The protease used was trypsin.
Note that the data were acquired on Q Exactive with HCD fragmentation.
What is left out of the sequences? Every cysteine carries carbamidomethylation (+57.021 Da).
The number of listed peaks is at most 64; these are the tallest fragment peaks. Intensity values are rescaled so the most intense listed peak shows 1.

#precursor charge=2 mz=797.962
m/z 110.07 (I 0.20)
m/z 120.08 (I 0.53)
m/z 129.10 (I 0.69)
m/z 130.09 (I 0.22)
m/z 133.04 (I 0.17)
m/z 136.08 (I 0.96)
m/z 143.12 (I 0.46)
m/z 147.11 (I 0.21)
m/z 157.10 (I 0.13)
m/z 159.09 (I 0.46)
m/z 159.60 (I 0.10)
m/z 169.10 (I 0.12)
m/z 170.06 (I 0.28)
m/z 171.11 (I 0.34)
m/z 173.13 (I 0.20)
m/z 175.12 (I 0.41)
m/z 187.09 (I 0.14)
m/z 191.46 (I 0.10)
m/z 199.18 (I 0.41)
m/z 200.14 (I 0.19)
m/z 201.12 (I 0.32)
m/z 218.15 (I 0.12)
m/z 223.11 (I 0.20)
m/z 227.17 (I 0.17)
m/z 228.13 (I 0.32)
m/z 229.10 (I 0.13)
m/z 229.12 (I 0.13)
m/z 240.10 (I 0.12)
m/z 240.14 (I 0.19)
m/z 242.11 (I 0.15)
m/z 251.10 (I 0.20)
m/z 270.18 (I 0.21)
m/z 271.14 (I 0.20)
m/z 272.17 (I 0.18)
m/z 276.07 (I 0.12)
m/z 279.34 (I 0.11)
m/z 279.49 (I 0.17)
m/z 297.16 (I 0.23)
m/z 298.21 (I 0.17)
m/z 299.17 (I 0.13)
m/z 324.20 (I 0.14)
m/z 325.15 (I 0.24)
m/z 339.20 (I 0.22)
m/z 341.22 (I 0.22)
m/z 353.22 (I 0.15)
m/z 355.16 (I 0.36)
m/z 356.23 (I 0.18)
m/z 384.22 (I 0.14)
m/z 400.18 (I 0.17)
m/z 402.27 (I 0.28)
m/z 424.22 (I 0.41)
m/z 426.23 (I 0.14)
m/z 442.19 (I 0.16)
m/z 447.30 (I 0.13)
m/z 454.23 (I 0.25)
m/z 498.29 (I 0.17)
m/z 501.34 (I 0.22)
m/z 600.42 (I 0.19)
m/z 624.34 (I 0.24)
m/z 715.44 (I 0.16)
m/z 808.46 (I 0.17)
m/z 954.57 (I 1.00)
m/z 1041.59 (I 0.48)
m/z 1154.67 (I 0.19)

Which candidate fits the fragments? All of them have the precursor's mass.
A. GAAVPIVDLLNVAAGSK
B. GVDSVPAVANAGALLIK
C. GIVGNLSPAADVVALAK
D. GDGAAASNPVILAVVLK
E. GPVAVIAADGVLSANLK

It is C, GIVGNLSPAADVVALAK.

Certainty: very high, 99%
Annotated peaks:
mz,ion
129.10,y(1)-H2O
130.09,y(1)-NH3
143.12,a(2)
147.11,y(1)
171.11,b(2)
200.14,y(2)-H2O
201.12,y(2)-NH3
218.15,y(2)
240.14,internal PAA
270.18,b(3)
271.14,internal VGN
355.16,internal PAAD
384.22,internal IVGN
402.27,y(4)
424.22,b(5)-NH3
454.23,internal PAADV
501.34,y(5)
600.42,y(6)
624.34,b(7)-NH3
715.44,y(7)
954.57,y(10)
1041.59,y(11)
1154.67,y(12)